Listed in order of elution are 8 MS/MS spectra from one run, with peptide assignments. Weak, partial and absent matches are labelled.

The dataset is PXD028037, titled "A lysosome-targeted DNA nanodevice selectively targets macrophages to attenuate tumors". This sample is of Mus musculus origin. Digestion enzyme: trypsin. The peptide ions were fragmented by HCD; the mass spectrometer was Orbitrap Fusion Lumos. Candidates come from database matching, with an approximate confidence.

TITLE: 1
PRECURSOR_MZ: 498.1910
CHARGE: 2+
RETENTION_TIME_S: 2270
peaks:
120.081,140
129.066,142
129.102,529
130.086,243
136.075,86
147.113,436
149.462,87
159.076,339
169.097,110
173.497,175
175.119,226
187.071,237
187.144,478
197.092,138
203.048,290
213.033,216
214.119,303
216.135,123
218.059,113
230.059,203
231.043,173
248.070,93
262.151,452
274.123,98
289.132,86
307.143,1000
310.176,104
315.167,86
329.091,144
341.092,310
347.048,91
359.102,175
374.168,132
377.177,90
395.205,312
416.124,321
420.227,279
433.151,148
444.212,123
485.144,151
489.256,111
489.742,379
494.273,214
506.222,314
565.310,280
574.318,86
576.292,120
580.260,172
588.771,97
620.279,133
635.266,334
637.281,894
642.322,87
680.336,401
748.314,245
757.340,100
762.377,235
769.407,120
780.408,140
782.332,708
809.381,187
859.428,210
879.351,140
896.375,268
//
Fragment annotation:
y(1)-H2O 129.102
y(1)-NH3 130.086
y(1) 147.113
a(2) 203.048
b(2)-H2O 213.033
b(2) 231.043
y(2)-H2O 289.132
y(2) 307.143
b(3)-H2O 341.092
b(3) 359.102
b(4) 416.124
y(3) 420.227
int. SQGC[+57.0215] 433.151
y(4) 580.260
y(5) 637.281
y(6)-NH3 748.314
Possible peptides:
1. C[+39.9949]SQGC[+57.0215]IC[+57.0215]K, favoured, 75%

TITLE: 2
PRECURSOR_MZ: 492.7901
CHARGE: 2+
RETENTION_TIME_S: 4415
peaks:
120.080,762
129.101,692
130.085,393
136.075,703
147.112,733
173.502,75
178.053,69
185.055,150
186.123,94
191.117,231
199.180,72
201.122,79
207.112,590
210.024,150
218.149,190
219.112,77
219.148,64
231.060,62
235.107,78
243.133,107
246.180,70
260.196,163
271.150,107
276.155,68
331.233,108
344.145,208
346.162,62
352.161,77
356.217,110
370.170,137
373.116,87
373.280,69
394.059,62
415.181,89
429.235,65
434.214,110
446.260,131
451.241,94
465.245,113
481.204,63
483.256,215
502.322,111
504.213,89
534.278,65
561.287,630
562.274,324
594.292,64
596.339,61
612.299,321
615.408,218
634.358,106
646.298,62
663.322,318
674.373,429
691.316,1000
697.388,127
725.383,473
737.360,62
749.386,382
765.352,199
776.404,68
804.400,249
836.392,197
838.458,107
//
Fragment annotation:
y(1)-H2O 129.101
y(1)-NH3 130.085
y(1) 147.112
b(2) 185.055
y(2) 260.196
b(4)-H2O 352.161
int. IEL 356.217
b(4) 370.170
y(3) 373.280
b(5)-H2O 465.245
b(5) 483.256
y(4) 502.322
b(6)-H2O 594.292
b(6) 612.299
y(5) 615.408
a(7) 697.388
b(7) 725.383
b(8) 838.458
Possible peptides:
1. SN[-17.0265]GKIELIK, favoured, 75%

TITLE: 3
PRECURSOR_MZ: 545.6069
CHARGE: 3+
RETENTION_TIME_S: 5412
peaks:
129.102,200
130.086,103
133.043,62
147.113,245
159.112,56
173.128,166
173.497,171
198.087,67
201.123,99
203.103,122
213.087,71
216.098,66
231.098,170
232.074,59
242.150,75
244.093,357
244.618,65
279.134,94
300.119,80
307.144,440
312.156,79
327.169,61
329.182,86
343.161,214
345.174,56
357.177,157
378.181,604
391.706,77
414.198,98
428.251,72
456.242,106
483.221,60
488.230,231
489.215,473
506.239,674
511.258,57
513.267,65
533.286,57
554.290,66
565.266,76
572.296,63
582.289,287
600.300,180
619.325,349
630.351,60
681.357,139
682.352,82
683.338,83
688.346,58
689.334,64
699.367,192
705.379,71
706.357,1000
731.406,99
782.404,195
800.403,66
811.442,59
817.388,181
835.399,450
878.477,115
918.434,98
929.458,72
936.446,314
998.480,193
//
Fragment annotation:
y(1)-H2O 129.102
y(1)-NH3 130.086
Imm-C(cam) 133.043
y(1) 147.113
int. VT-CO 173.128
int. VT 201.123
int. TE-CO 203.103
int. TE-H2O 213.087
int. N[+0.9840]Q-CO 216.098
int. TE 231.098
int. AC[+57.0215] 232.074
int. QI 242.150
int. N[+0.9840]Q 244.093
y(2) 307.144
int. SLQ 329.182
b(3) 343.161
int. GSVT 345.174
int. N[+0.9840]QI 357.177
y(3) 378.181
int. N[+0.9840]QIG 414.198
a(4) 428.251
b(4) 456.242
y(4)-H2O 488.230
y(4)-NH3 489.215
y(4) 506.239
b(5) 513.267
b(6)-H2O 582.289
b(6) 600.300
y(5) 619.325
b(7)-H2O 681.357
y(6)-H2O 688.346
y(6)-NH3 689.334
b(7) 699.367
y(6) 706.357
b(8)-H2O 782.404
y(7)-H2O 817.388
y(7) 835.399
y(8)-H2O 918.434
b(9) 929.458
y(8) 936.446
b(10)-H2O 998.480
Possible peptides:
1. VN[+0.9840]QIGSVTESLQAC[+57.0215]K, probable, 95%
PTMs: deamidation on N2 and carbamidomethylation on C14
Precursor error: +0.4 ppm
Bond coverage: 12 of 14

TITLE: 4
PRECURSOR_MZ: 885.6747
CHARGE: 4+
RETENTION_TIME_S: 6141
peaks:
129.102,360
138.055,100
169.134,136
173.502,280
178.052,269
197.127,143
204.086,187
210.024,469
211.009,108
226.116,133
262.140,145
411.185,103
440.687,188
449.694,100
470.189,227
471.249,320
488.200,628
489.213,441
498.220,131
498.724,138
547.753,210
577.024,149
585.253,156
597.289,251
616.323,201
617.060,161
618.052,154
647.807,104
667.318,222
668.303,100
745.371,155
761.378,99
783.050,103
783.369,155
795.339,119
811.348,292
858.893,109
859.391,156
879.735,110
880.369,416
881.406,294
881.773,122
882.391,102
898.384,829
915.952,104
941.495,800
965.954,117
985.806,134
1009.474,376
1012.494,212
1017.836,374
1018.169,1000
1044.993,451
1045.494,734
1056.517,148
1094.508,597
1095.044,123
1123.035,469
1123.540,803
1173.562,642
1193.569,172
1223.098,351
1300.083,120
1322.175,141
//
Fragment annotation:
y(1)-H2O 129.102
y(2) 262.140
int. PPES 411.185
y(8)(2+) 471.249
b(9)(2+) 498.724
y(5) 616.323
b(13)-NH3(2+) 668.303
y(6) 745.371
y(14)(2+) 858.893
y(14)(2+) iso1 859.391
precursor-NH3(4+) 881.406
y(8) 941.495
y(16)(2+) 965.954
y(17)(2+) 1009.474
y(28)(3+) 1017.836
b(28)(3+) 1018.169
y(18)(2+) 1044.993
y(18)(2+) iso1 1045.494
y(19)(2+) 1094.508
y(20)(2+) 1123.035
y(20)(2+) iso1 1123.540
y(21)(2+) 1173.562
y(22)(2+) 1223.098
b(24)(2+) 1300.083
Possible peptides:
1. SDK[+43.0058]DPPESPVVTGVASTLKDENC[+57.0215]EPVEKPEDK, outside chance, 30%

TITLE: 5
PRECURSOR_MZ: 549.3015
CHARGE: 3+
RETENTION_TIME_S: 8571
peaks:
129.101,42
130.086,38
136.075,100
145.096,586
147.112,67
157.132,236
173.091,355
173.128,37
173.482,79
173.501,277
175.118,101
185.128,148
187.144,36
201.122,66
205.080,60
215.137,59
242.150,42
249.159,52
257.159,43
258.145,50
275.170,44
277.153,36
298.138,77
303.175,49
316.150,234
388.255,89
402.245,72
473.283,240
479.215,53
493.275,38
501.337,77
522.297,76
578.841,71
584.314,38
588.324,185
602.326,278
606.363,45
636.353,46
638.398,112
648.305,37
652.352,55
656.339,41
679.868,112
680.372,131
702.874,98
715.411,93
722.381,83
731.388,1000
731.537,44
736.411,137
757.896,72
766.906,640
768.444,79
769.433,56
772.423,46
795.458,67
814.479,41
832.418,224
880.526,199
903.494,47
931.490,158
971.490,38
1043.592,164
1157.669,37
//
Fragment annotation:
a(2) 157.132
y(1) 175.118
b(2) 185.128
b(3) 242.150
y(2) 303.175
y(3) 402.245
y(4) 473.283
y(5)-H2O 584.314
y(10)(2+) 588.324
y(5) 602.326
y(11)(2+) 652.352
y(12)(2+) 702.874
y(6) 715.411
y(13)-H2O(2+) 722.381
y(13)(2+) 731.388
y(14)-H2O(2+) 757.896
y(14)(2+) 766.906
y(7) 814.479
b(8) 832.418
a(9) 903.494
b(9) 931.490
Possible peptides:
1. LAGTQPLEVLEAVQR with a sodium ion in place of a proton (+21.982 Da) (unlocalised), probable, 90%
Protein: Ubiquitin-like modifier-activating enzyme 1 (Uba1, Q02053)

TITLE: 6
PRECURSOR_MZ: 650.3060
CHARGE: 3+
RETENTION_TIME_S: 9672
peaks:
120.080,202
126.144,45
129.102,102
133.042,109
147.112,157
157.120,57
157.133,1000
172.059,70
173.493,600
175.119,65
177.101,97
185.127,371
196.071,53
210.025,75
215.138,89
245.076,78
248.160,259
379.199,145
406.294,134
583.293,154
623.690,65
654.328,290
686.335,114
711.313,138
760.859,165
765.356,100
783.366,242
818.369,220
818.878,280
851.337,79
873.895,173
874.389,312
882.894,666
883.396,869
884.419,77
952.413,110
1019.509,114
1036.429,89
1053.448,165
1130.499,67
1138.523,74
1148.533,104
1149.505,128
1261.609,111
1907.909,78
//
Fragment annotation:
Imm-F 120.080
y(1)-H2O 129.102
Imm-C(cam) 133.042
y(1) 147.112
a(2) 157.133
b(2) 185.127
int. TI 215.138
int. ED 245.076
y(2) 248.160
y(3) 379.199
y(5) 583.293
y(6) 654.328
y(12)(2+) 711.313
y(13)(2+) 760.859
y(7)-H2O 765.356
y(7) 783.366
y(14)(2+) 818.369
y(14)(2+) iso1 818.878
y(15)-H2O(2+) 873.895
y(15)-NH3(2+) 874.389
y(15)(2+) 882.894
y(15)(2+) iso1 883.396
b(8) 952.413
b(9) 1053.448
y(10)-H2O 1130.499
y(10) 1148.533
y(11) 1261.609
Possible peptides:
1. ALEDVC[+57.0215]IETIEAGFMTK and a sodium ion in place of a proton (+21.982 Da), position not fixed by the fragments, probable, 90%
Protein: Isocitrate dehydrogenase [NADP] cytoplasmic (Idh1, O88844)

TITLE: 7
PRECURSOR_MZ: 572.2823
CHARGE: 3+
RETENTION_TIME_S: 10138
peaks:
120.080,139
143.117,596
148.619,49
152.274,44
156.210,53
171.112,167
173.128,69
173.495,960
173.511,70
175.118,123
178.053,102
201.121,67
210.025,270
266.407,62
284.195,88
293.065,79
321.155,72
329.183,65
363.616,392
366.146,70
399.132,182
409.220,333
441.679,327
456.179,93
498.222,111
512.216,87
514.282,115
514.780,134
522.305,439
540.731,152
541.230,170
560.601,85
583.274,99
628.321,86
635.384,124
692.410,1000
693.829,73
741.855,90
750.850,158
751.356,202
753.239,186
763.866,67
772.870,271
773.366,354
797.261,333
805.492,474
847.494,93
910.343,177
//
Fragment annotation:
a(2) 143.117
b(2) 171.112
y(1) 175.118
int. IIG 284.195
y(2)-NH3 321.155
b(4) 329.183
y(3) 409.220
y(4) 522.305
y(5) 635.384
y(6) 692.410
y(12)(2+) 693.829
y(14)-H2O(2+) 763.866
y(14)(2+) 772.870
y(14)(2+) iso1 773.366
b(8) 797.261
y(7) 805.492
b(9) 910.343
Possible peptides:
1. GLGTDEDAIIGILAYR with a calcium ion in place of two protons (+37.947 Da); the site is not settled, probable, 90%
Protein: Annexin A4 (Anxa4, P97429)

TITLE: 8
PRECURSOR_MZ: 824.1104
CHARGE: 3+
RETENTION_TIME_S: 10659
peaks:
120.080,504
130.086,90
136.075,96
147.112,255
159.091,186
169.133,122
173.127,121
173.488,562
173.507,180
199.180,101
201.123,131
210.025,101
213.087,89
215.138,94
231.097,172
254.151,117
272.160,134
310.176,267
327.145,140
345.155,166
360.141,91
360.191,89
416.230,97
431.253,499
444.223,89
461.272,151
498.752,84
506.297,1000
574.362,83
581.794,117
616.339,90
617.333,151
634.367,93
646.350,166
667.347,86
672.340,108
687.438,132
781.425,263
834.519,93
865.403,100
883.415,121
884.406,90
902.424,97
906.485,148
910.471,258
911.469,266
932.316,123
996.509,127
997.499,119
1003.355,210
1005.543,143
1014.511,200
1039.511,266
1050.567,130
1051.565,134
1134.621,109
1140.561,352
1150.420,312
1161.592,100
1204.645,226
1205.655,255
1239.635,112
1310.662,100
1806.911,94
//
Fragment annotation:
Imm-F 120.080
y(1)-NH3 130.086
y(1) 147.112
b(5)(2+) 272.160
y(4) 461.272
y(5) 574.362
y(6) 687.438
y(7) 834.519
b(16)-NH3(2+) 883.415
y(16)(2+) 906.485
b(18)-NH3(2+) 996.509
b(9) 1005.543
y(9) 1050.567
y(9) iso1 1051.565
Possible peptides:
1. IATKEDFLSSDVLDTFILSVQK as its M+1 isotope, probable, 85%
PTMs: none
Bond coverage: 9 of 21
Protein: Heparanase (Hpse, Q6YGZ1)